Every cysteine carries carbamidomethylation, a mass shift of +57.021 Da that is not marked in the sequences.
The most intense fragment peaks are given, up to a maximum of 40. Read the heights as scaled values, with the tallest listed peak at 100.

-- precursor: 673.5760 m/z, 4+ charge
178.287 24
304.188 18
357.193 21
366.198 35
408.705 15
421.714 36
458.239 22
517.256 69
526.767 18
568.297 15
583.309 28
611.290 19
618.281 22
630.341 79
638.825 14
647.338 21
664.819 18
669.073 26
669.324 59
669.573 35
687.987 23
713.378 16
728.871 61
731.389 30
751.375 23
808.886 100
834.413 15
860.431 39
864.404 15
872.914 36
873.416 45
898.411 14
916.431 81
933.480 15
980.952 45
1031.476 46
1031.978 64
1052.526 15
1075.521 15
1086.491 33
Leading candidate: RAASMITESQCYQLEQNLHQQR (almost certain)
PTMs: only the fixed ones; Elemental formula: C110H179N37O38S2; Intensity explained: 85%; Bond coverage: 11 of 21; Protein match: Uncharacterized HTH-type transcriptional regulator YdfH (ydfH, P0ACM3); Taxon: Escherichia coli; Order not shown by the fragments: R1-M5, E15-L18, H19-R22
Labelled peaks: 357.193 -> b7-H2O++, 366.198 -> b7++, 421.714 -> b8-H2O++, 517.256 -> b5, 526.767 -> y8++, 568.297 -> y4, 583.309 -> y9++, 611.290 -> y14+++, 618.281 -> b11++, 630.341 -> b6, 638.825 -> y10-NH3++, 647.338 -> y10++, 669.073 -> precursor-H2O++++, 669.324 -> precursor-NH3++++, 669.573 -> precursor-NH3++++ M+1, 687.987 -> y16+++, 713.378 -> b7-H2O, 728.871 -> y11++, 731.389 -> b7, 808.886 -> y12++, 860.431 -> b8, 864.404 -> y13-NH3++, 872.914 -> y13++, 873.416 -> y13++ M+1, 916.431 -> y14++, 980.952 -> y15++, 1031.476 -> y16++, 1031.978 -> y16++ M+1, 1052.526 -> y8, 1075.521 -> b10

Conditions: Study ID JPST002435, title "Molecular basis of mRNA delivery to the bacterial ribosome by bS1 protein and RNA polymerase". The sample under study is from Escherichia coli. Conditions of this sample: fraction: peptide SEC fraction 9. Proteolytic enzyme: trypsin. Instrument used: Orbitrap Fusion Lumos. Fragmentation used: HCD.